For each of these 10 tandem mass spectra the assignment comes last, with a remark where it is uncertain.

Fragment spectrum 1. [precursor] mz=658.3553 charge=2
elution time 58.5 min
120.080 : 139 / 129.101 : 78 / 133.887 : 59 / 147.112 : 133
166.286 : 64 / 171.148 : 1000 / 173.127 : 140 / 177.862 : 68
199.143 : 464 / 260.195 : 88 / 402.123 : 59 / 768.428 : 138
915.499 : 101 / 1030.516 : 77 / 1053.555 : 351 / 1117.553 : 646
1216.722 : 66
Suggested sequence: VVSDFFM[Oxidation]TILK
Reliability: highly likely
Species: Caenorhabditis elegans | Neutral mass: 1314.696 Da
Annotated peaks:
120.080 : 139 <F immonium> / 129.101 : 78 <y1-H2O> / 133.887 : 59 <?> / 147.112 : 133 <y1>
166.286 : 64 <?> / 171.148 : 1000 <a2> / 173.127 : 140 <?> / 177.862 : 68 <?>
199.143 : 464 <b2> / 260.195 : 88 <y2> / 402.123 : 59 <?> / 768.428 : 138 <y6>
915.499 : 101 <y7> / 1030.516 : 77 <y8> / 1053.555 : 351 <y9-CH4SO> / 1117.553 : 646 <y9>
1216.722 : 66 <?>

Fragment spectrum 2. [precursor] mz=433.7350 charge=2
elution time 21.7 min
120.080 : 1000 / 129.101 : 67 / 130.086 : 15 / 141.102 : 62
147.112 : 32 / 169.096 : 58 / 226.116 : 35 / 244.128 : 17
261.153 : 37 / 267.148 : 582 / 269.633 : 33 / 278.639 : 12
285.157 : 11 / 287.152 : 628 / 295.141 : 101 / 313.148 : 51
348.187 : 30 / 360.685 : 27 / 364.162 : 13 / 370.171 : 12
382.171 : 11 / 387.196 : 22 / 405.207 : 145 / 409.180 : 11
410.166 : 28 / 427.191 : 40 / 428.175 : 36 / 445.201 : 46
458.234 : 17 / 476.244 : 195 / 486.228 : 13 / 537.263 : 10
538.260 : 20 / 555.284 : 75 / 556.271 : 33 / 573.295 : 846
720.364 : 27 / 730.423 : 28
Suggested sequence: no reliable match
Neutral mass: 865.455 Da

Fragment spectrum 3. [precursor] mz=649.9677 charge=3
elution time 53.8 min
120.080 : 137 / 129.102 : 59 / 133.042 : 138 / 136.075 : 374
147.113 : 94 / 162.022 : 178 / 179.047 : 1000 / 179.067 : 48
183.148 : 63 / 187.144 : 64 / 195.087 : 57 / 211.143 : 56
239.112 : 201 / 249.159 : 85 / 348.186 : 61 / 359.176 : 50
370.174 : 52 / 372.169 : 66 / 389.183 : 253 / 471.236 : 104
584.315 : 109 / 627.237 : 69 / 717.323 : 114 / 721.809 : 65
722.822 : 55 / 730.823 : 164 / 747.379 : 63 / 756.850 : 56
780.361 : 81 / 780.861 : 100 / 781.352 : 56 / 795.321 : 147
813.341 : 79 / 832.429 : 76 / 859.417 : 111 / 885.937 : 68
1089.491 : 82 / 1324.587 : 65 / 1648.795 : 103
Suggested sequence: no confident match
Neutral mass: 1946.881 Da

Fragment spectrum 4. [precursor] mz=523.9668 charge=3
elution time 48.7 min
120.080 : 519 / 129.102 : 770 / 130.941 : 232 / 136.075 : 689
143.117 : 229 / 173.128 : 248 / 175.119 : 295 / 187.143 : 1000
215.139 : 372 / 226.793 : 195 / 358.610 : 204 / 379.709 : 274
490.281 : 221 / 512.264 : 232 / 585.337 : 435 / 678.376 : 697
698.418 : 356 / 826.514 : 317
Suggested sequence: TLDVDSIKLPEIAR
Reliability: highly likely
Species: Caenorhabditis elegans | Neutral mass: 1568.879 Da
Annotated peaks:
120.080 : 519 <?> / 129.102 : 770 <?> / 130.941 : 232 <?> / 136.075 : 689 <?>
143.117 : 229 <?> / 173.128 : 248 <?> / 175.119 : 295 <y1> / 187.143 : 1000 <a2>
215.139 : 372 <b2> / 226.793 : 195 <?> / 358.610 : 204 <?> / 379.709 : 274 <?>
490.281 : 221 <y13³⁺> / 512.264 : 232 <?> / 585.337 : 435 <y5> / 678.376 : 697 <y12²⁺>
698.418 : 356 <y6> / 826.514 : 317 <y7>

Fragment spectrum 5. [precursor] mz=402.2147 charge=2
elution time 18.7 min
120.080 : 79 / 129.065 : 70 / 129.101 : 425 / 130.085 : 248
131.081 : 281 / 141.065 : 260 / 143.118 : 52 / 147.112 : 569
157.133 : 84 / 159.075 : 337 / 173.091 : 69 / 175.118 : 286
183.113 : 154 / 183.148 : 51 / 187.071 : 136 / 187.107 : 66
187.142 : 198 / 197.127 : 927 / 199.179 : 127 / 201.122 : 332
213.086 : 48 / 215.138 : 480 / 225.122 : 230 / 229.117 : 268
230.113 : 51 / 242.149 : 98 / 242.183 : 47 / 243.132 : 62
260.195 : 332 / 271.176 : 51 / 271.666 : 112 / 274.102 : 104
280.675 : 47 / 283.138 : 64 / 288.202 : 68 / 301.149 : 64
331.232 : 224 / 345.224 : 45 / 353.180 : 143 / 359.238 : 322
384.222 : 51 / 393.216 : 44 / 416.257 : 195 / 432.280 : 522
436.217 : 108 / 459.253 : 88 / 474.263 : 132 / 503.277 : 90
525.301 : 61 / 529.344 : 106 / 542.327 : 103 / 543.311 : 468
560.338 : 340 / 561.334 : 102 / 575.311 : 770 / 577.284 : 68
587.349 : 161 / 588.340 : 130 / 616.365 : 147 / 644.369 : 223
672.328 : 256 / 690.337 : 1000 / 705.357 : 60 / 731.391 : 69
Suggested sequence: IDTDAIR
Reliability: highly likely
Runners-up: LDTDALR [less likely]
These differ only by I and L, which have the same mass.
Neutral mass: 802.415 Da
Annotated peaks, taking the likeliest candidate:
120.080 : 79 <?> / 129.065 : 70 <?> / 129.101 : 425 <?> / 130.085 : 248 <?>
131.081 : 281 <?> / 141.065 : 260 <?> / 143.118 : 52 <?> / 147.112 : 569 <?>
157.133 : 84 <?> / 159.075 : 337 <?> / 173.091 : 69 <?> / 175.118 : 286 <y1>
183.113 : 154 <?> / 183.148 : 51 <?> / 187.071 : 136 <?> / 187.107 : 66 <?>
187.142 : 198 <?> / 197.127 : 927 <?> / 199.179 : 127 <?> / 201.122 : 332 <a2>
213.086 : 48 <?> / 215.138 : 480 <?> / 225.122 : 230 <?> / 229.117 : 268 <b2>
230.113 : 51 <?> / 242.149 : 98 <?> / 242.183 : 47 <?> / 243.132 : 62 <?>
260.195 : 332 <?> / 271.176 : 51 <y2-NH3> / 271.666 : 112 <?> / 274.102 : 104 <?>
280.675 : 47 <?> / 283.138 : 64 <?> / 288.202 : 68 <y2> / 301.149 : 64 <?>
331.232 : 224 <?> / 345.224 : 45 <?> / 353.180 : 143 <?> / 359.238 : 322 <y3>
384.222 : 51 <?> / 393.216 : 44 <?> / 416.257 : 195 <?> / 432.280 : 522 <?>
436.217 : 108 <?> / 459.253 : 88 <?> / 474.263 : 132 <y4> / 503.277 : 90 <?>
525.301 : 61 <?> / 529.344 : 106 <?> / 542.327 : 103 <?> / 543.311 : 468 <?>
560.338 : 340 <?> / 561.334 : 102 <?> / 575.311 : 770 <y5> / 577.284 : 68 <?>
587.349 : 161 <?> / 588.340 : 130 <?> / 616.365 : 147 <?> / 644.369 : 223 <?>
672.328 : 256 <y6-H2O> / 690.337 : 1000 <y6> / 705.357 : 60 <?> / 731.391 : 69 <?>

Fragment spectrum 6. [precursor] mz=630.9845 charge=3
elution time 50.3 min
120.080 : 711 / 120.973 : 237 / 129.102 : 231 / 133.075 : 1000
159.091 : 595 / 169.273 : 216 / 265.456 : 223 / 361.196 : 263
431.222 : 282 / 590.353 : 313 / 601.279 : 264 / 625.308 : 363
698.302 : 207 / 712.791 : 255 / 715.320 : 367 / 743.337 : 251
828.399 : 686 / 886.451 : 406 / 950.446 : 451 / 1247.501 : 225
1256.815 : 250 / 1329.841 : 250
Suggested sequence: KEDIDNLLTM[Oxidation]NNLWR
Reliability: highly likely
Species: Caenorhabditis elegans | Neutral mass: 1889.932 Da
Annotated peaks:
120.080 : 711 <?> / 120.973 : 237 <?> / 129.102 : 231 <?> / 133.075 : 1000 <?>
159.091 : 595 <W immonium> / 169.273 : 216 <?> / 265.456 : 223 <?> / 361.196 : 263 <y2>
431.222 : 282 <?> / 590.353 : 313 <?> / 601.279 : 264 <b5> / 625.308 : 363 <precursor-NH3³⁺>
698.302 : 207 <?> / 712.791 : 255 <?> / 715.320 : 367 <b6> / 743.337 : 251 <?>
828.399 : 686 <b7> / 886.451 : 406 <y7-CH4SO> / 950.446 : 451 <y7> / 1247.501 : 225 <?>
1256.815 : 250 <?> / 1329.841 : 250 <?>

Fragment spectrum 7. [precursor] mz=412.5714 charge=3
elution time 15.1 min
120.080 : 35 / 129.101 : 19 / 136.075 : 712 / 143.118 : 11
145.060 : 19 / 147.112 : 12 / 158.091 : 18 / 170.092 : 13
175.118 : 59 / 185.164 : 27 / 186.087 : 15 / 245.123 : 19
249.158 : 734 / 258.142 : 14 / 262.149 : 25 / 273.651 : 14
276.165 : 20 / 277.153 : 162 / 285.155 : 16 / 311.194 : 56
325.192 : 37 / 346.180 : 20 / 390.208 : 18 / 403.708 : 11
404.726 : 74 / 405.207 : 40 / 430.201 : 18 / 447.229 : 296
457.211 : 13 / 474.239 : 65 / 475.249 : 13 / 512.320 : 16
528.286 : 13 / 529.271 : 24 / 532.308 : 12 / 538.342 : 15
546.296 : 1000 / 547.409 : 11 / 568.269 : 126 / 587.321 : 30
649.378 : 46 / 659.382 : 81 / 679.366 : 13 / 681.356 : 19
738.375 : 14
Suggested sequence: not identified
Neutral mass: 1234.692 Da

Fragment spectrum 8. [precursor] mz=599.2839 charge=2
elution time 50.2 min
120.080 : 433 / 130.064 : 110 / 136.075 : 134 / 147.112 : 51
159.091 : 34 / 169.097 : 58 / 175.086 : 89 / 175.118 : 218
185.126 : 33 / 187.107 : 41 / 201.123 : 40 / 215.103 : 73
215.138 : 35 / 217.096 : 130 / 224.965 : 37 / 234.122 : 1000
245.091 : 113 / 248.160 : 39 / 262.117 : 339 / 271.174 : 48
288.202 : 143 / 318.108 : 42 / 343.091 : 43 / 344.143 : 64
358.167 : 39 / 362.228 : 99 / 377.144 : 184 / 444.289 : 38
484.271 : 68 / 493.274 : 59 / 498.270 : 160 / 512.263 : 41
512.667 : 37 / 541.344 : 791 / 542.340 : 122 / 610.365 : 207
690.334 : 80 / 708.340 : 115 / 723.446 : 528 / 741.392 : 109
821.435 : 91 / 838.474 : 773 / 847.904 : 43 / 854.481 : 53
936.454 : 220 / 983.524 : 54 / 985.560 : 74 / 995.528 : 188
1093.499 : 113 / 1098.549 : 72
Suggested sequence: not identified
Neutral mass: 1196.553 Da

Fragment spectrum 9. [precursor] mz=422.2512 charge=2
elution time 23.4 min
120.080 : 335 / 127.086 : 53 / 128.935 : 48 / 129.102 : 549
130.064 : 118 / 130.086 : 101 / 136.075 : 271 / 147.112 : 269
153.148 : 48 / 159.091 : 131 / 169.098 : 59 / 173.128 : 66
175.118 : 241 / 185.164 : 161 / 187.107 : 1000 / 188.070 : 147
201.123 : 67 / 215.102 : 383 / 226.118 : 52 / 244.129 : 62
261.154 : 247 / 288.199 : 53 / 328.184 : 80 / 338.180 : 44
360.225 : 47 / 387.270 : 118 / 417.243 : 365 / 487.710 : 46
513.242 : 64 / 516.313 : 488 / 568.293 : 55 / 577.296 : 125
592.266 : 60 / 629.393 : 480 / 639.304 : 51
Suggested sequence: DVIVGVNK
Reliability: almost certain
Species: Caenorhabditis elegans | Neutral mass: 842.488 Da
Annotated peaks:
120.080 : 335 <?> / 127.086 : 53 <?> / 128.935 : 48 <?> / 129.102 : 549 <y1-H2O>
130.064 : 118 <?> / 130.086 : 101 <y1-NH3> / 136.075 : 271 <?> / 147.112 : 269 <y1>
153.148 : 48 <?> / 159.091 : 131 <?> / 169.098 : 59 <?> / 173.128 : 66 <?>
175.118 : 241 <?> / 185.164 : 161 <?> / 187.107 : 1000 <a2> / 188.070 : 147 <?>
201.123 : 67 <?> / 215.102 : 383 <b2> / 226.118 : 52 <?> / 244.129 : 62 <y2-NH3>
261.154 : 247 <y2> / 288.199 : 53 <?> / 328.184 : 80 <b3> / 338.180 : 44 <?>
360.225 : 47 <y3> / 387.270 : 118 <?> / 417.243 : 365 <y4> / 487.710 : 46 <?>
513.242 : 64 <?> / 516.313 : 488 <y5> / 568.293 : 55 <?> / 577.296 : 125 <?>
592.266 : 60 <?> / 629.393 : 480 <y6> / 639.304 : 51 <?>

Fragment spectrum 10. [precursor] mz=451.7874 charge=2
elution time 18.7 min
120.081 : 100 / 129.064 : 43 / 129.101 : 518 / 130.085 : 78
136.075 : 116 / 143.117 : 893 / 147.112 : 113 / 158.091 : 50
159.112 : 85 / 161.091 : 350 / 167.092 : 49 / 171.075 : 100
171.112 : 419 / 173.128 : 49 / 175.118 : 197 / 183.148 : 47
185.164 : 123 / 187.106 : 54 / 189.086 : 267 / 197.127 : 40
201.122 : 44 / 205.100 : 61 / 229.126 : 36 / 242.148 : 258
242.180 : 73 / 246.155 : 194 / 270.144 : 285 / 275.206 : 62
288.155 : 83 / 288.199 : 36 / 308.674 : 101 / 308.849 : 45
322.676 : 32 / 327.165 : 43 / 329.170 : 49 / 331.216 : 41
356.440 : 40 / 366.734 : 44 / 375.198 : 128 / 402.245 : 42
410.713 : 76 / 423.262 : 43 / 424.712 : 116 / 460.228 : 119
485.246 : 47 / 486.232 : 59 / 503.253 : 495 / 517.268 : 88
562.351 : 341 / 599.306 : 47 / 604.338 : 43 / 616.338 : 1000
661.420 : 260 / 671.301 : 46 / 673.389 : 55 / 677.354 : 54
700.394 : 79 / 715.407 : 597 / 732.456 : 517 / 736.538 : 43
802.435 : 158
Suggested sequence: GLAVSSLKK
Reliability: more likely than not
Neutral mass: 901.560 Da
Annotated peaks:
120.081 : 100 <?> / 129.064 : 43 <?> / 129.101 : 518 <y1-H2O> / 130.085 : 78 <y1-NH3>
136.075 : 116 <?> / 143.117 : 893 <a2> / 147.112 : 113 <y1> / 158.091 : 50 <?>
159.112 : 85 <?> / 161.091 : 350 <?> / 167.092 : 49 <?> / 171.075 : 100 <?>
171.112 : 419 <b2> / 173.128 : 49 <?> / 175.118 : 197 <?> / 183.148 : 47 <?>
185.164 : 123 <?> / 187.106 : 54 <?> / 189.086 : 267 <?> / 197.127 : 40 <?>
201.122 : 44 <?> / 205.100 : 61 <?> / 229.126 : 36 <?> / 242.148 : 258 <b3>
242.180 : 73 <?> / 246.155 : 194 <?> / 270.144 : 285 <SSL-H2O internal> / 275.206 : 62 <y2>
288.155 : 83 <SSL internal> / 288.199 : 36 <?> / 308.674 : 101 <?> / 308.849 : 45 <?>
322.676 : 32 <?> / 327.165 : 43 <?> / 329.170 : 49 <?> / 331.216 : 41 <y6²⁺>
356.440 : 40 <?> / 366.734 : 44 <y7²⁺> / 375.198 : 128 <?> / 402.245 : 42 <?>
410.713 : 76 <?> / 423.262 : 43 <?> / 424.712 : 116 <?> / 460.228 : 119 <?>
485.246 : 47 <?> / 486.232 : 59 <?> / 503.253 : 495 <?> / 517.268 : 88 <?>
562.351 : 341 <y5> / 599.306 : 47 <?> / 604.338 : 43 <?> / 616.338 : 1000 <?>
661.420 : 260 <y6> / 671.301 : 46 <?> / 673.389 : 55 <?> / 677.354 : 54 <?>
700.394 : 79 <?> / 715.407 : 597 <?> / 732.456 : 517 <y7> / 736.538 : 43 <?>
802.435 : 158 <?>

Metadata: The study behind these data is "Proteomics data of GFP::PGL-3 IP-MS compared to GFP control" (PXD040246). The origin of the sample is Caenorhabditis elegans. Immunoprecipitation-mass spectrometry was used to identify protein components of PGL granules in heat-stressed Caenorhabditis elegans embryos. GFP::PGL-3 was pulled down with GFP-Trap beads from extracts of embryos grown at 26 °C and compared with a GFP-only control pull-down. Sample details: material: embryos; treatment: heat stress (26 °C); extract: GFP-Trap immunoprecipitation. Digestion of the proteins employed trypsin. Acquisition details: instrument Orbitrap Exploris 480, fragmentation HCD.